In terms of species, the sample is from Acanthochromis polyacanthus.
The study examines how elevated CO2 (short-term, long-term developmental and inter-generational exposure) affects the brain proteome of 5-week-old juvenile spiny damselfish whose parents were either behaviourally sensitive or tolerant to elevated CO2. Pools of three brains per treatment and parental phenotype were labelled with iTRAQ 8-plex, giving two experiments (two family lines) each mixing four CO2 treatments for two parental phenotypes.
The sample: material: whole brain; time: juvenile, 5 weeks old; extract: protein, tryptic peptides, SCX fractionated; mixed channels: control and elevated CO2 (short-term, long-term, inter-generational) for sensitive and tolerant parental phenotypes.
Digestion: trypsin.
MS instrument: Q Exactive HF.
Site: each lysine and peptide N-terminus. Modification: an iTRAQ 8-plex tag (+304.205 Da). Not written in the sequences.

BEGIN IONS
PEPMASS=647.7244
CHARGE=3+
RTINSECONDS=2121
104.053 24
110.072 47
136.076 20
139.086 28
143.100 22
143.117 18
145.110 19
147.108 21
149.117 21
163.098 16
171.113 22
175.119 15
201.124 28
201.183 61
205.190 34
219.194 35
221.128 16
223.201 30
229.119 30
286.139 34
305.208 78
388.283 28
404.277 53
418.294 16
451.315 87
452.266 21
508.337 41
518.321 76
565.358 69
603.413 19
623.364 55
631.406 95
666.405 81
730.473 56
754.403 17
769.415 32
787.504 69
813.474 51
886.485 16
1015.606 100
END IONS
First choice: VNLVGIDIFTNK - 99%
PTMs: only the fixed ones; Elemental formula: C75[13C]14H149N21[15N]2O24; Calculated monoisotopic mass: 1940.1556 Da; Precursor mass error: -2.2 ppm; Backbone bonds with an ion: 9 of 11; Taxon: Acanthochromis polyacanthus; Order not fixed by the main ion series: G5-D7
Ions assigned: {"int GI-CO": 143.117, "int GI": 171.113, "int ID-CO": 201.124, "int ID": 229.119, "int GID": 286.139, "intact tag": 305.208, "b1": 404.277, "y1": 451.315, "b2": 518.321, "y2": 565.358, "a3": 603.413, "b3": 631.406, "y3": 666.405, "b4": 730.473, "y4": 813.474, "b7": 1015.606}